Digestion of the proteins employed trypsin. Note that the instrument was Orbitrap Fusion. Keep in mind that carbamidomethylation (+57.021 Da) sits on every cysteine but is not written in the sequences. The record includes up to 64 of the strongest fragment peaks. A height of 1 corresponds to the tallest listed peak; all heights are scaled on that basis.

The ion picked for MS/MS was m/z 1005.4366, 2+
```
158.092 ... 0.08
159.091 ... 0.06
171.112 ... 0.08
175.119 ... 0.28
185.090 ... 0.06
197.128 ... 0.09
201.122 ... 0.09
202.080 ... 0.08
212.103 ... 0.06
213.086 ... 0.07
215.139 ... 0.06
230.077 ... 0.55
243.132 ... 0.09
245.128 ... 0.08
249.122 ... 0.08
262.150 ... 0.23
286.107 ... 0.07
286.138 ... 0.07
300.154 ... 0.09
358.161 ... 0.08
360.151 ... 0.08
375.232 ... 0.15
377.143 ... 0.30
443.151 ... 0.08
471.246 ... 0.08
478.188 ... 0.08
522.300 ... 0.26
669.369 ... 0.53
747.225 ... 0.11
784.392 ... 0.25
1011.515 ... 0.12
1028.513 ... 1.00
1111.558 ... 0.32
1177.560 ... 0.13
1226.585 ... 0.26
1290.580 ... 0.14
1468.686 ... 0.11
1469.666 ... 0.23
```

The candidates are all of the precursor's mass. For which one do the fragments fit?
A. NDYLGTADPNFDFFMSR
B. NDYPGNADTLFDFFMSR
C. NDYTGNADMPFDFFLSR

Best fit: C
Series b and y, matched ions: 3 for A, 3 for B and 8 for C.

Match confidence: 99%
Assignments:
y8 1028.513
b2 230.077
y5 669.369
y1 175.119
y4 522.300
y6 784.392
y2 262.150
y3 375.232
int. LS 201.122
y2-NH3 245.128
a2 202.080
y1-NH3 158.092
int. PFD 360.151